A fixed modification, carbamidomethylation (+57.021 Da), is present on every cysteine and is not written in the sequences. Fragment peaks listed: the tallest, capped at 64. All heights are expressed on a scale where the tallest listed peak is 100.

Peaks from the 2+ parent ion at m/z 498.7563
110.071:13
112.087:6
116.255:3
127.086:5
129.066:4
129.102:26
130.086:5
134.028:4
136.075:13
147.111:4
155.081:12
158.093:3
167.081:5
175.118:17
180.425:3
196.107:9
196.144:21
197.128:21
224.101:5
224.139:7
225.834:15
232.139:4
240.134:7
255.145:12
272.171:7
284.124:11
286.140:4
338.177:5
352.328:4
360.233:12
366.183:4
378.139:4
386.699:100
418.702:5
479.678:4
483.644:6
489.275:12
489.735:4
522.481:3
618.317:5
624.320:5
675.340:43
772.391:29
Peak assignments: y1 +R = 175.118 | y2 +G = 232.139 | y3 +K = 360.233 | y4 +E = 489.275 | y5 +E = 618.317 | y6 +G = 675.340 | y6++ = 338.177 | y7 +P = 772.391 | y7++ = 386.699 | y1-NH3 = 158.093 | a2 = 197.128 | int(PG-CO) = 127.086 | int(PG) = 155.081 | int(PGE) = 284.124 | immonium R-NH3 = 112.087
Peptide call: [Gln->pyro-Glu]-QIPGEEKGR
Certainty: 0.99
Mods: cyclisation to pyroglutamate on the N-terminus; Calculated monoisotopic mass: 995.5036 Da; Bond coverage: 7 of 8; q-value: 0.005; Measured neutral mass: 995.498 Da; Residues whose order the peaks leave open: Q1-I2

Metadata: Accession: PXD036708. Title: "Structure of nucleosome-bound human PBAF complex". Sample origin: Homo sapiens. The protease here was trypsin. Spectra were acquired by HCD fragmentation; the instrument was Q Exactive.